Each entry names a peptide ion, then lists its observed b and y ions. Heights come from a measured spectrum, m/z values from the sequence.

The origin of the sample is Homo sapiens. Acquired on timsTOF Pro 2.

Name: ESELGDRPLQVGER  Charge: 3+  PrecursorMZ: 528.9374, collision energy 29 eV
304.162 39 y2
346.124 40 b3
361.183 36 y3
460.251 100 y4
477.778 46 y8^2
516.230 42 b5
535.291 50 y9^2
563.280 48 b10^2
563.802 92 y10^2
588.310 36 y5
620.344 84 y11^2
684.865 57 y12^2
701.394 22 y6
728.381 51 y13^2
798.447 20 y7

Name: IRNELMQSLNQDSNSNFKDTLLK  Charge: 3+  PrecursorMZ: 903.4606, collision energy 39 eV
474.329 52 y4
589.356 85 y5
633.838 54 y11^2
691.352 100 y12^2
717.451 46 y6
757.403 86 b6
865.910 48 b15^2
972.493 54 b8
978.562 56 y8
1085.577 34 b9
1118.027 88 b19^2
1266.669 37 y11

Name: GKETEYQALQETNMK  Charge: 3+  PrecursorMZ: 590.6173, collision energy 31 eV
278.153 40 y2
354.664 39 b6^2
392.196 43 y3
416.214 100 b4
418.693 40 b7^2
432.218 14 y7^2
454.211 50 b8^2
493.244 34 y4
545.257 54 b5
622.286 100 y5
708.320 42 b6
728.343 38 y12^2
750.345 97 y6
812.370 26 b14^2
836.378 35 b7
863.429 91 y7
907.416 26 b8
934.466 27 y8
1020.500 15 b9
1062.525 37 y9

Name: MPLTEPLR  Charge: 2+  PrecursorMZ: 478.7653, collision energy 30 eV
229.101 23 b2
342.185 29 b3
385.256 25 y3
443.232 9 b4
514.298 28 y4
615.346 100 y5
728.430 40 y6
825.483 17 y7

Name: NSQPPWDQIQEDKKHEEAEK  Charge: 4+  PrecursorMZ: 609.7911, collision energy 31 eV
330.141 9 b3
476.235 94 y4
710.326 100 b6
742.337 45 y6
870.432 75 y7
916.440 59 b15^2
956.955 67 y15^2
1005.482 31 y16^2

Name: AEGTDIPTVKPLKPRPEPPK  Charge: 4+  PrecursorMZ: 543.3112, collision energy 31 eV
258.108 54 b3
362.211 51 y6^2
579.853 93 y10^2
643.901 46 y11^2
693.435 63 y12^2
743.959 57 y13^2
792.485 100 y14^2
820.468 64 y7
915.510 27 b17^2
948.562 26 y8
1158.699 32 y10

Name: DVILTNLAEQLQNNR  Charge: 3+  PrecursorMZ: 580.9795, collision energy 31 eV
215.103 90 b2
322.677 62 y5^2
328.187 61 b3
386.707 87 y6^2
441.271 33 b4
531.263 100 y4
644.347 47 y5
650.834 69 y11^2
656.361 54 b6
769.445 49 b7
772.406 37 y6
901.449 51 y7
972.486 39 y8
1300.660 43 y11

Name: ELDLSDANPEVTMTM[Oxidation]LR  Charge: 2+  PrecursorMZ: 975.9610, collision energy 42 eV
358.161 71 b3
471.245 51 b4
744.341 59 b7
768.374 74 y6
858.384 53 b8
955.437 52 b9
1093.538 100 y9
1207.581 66 y10

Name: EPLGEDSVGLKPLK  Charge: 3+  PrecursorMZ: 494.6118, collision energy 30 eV
328.229 34 y6^2
357.250 35 y3
421.279 23 y8^2
478.792 37 y9^2
485.345 38 y4
526.251 15 b5
543.314 24 y10^2
571.824 100 y11^2
598.429 2 y5
628.366 47 y12^2
641.278 30 b6
655.450 29 y6
728.310 18 b7
754.519 47 y7
841.551 24 y8
956.578 20 y9
1142.642 24 y11